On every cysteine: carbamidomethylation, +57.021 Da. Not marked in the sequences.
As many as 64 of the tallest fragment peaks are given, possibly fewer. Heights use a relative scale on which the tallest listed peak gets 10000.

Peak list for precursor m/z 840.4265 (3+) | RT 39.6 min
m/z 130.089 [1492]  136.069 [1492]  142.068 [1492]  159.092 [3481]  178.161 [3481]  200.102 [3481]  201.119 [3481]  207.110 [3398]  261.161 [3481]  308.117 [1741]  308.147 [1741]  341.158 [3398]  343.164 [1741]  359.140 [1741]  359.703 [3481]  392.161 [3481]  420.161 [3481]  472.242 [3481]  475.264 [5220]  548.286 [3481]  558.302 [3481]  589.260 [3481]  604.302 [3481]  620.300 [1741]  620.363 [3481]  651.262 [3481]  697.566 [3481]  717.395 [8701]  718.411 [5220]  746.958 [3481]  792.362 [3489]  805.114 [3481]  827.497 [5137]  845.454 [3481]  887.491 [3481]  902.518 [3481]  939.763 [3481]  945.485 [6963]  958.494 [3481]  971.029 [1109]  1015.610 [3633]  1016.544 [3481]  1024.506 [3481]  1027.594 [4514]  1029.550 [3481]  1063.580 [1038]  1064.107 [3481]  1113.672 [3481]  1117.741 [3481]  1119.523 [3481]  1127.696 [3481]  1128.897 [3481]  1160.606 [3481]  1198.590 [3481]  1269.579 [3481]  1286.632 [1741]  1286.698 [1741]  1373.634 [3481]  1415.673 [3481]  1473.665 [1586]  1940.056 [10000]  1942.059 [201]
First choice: AQSSIRPGMTMTEIADLIENSVR
Assignment confidence: 90%
Alternative assignments: none found
Cleavages seen: 6 of 22
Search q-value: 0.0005
Precursor neutral mass: 2518.258 Da
Peak identities:
ion	m/z
y4	475.264
y5	604.302
y6	717.395
y8	945.485
y9	1016.544
y21^2+	1160.606
b2	200.102
b18^2+	958.494
b13-NH3	1373.634

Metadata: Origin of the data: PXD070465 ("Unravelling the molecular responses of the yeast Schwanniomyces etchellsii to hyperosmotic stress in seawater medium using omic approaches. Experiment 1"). Digestion protease: trypsin. The mass spectrometer used for acquisition was TripleTOF 6600+.